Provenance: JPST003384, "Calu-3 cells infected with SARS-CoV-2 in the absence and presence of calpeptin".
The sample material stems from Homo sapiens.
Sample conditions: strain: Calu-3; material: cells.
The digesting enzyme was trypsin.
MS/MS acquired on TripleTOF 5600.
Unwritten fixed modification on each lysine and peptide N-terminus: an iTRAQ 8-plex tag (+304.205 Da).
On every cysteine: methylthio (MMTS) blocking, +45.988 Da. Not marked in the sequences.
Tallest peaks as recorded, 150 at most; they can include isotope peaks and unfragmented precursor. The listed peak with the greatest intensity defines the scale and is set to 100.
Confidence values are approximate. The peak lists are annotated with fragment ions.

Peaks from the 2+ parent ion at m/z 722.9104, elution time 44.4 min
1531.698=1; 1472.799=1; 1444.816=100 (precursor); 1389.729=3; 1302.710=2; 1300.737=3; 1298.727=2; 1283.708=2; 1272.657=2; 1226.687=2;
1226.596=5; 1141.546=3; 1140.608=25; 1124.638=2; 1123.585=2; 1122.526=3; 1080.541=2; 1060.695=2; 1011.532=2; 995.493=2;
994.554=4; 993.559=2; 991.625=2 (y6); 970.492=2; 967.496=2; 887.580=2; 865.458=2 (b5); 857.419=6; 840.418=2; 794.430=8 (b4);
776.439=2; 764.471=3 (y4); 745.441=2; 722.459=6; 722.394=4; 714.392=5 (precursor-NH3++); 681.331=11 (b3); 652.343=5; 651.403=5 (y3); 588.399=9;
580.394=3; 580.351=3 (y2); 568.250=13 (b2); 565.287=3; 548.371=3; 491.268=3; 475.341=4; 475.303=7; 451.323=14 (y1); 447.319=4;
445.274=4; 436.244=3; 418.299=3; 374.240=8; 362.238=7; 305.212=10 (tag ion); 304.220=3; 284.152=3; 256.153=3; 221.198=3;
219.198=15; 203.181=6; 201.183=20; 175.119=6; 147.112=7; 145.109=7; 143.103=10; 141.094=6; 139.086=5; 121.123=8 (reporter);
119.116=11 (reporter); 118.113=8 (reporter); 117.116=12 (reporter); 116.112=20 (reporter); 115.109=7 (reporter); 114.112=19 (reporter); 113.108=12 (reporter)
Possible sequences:
1) CNLLAEK (99%)
Formula: C48[13C]14H109N15[15N]2O17S2; Theoretical neutral mass: 1443.8039 Da; Precursor error: +1.6 ppm; Intensity explained: 52%; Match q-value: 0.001; Precursor neutral mass: 1443.806 Da